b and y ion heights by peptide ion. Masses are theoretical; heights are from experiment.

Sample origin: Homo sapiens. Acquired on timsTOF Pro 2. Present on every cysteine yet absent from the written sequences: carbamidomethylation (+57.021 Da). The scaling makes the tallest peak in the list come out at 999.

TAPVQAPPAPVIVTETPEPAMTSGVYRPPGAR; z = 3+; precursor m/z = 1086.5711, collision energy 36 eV
497.272=302 [b5]
497.283=685 [y5]
568.309=999 [b6]
665.362=859 [b7]
1029.573=964 [b11]
1213.131=302 [y23++]
1345.702=569 [y26++]
1494.784=476 [y29++]

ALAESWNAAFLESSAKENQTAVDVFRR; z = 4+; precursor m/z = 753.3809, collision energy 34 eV
256.166=862 [b3]
472.240=534 [b5]
658.320=588 [b6]
667.844=616 [y11++]
731.892=821 [y12++]
767.410=575 [y13++]
903.439=999 [b17++]
918.964=958 [y16++]
975.506=520 [y17++]
1049.040=821 [y18++]
1084.558=944 [y19++]
1120.077=917 [y20++]
1160.066=547 [b22++]
1270.138=493 [y22++]

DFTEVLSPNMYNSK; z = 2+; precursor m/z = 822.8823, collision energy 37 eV
263.103=583 [b2]
493.193=610 [b4]
511.251=999 [y4]
592.261=513 [b5]
642.292=610 [y5]
705.345=327 [b6]
792.377=716 [b7]
853.387=433 [y7]
940.419=637 [y8]
1053.503=451 [y9]
1152.572=583 [y10]
1281.614=389 [y11]

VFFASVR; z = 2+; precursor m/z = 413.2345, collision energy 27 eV
247.144=188 [b2]
274.187=157 [y2]
361.219=147 [y3]
394.213=94 [b3]
432.257=507 [y4]
579.325=999 [y5]
726.393=426 [y6]

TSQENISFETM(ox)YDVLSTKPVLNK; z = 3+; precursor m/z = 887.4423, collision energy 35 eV
317.146=100 [b3]
446.188=545 [b4]
500.313=563 [y9++]
549.848=672 [y10++]
560.231=390 [b5]
570.361=745 [y5]
673.315=899 [b6]
688.893=663 [y12++]
760.347=100 [b7]
762.411=636 [y13++]
877.456=481 [y15++]
886.536=227 [y8]
907.416=300 [b8]
950.990=999 [y16++]
994.506=554 [y17++]
1045.983=100 [b18++]
1051.048=500 [y18++]
1098.688=209 [y10]
1108.069=327 [y19++]
1172.591=536 [y20++]
1562.632=527 [b13]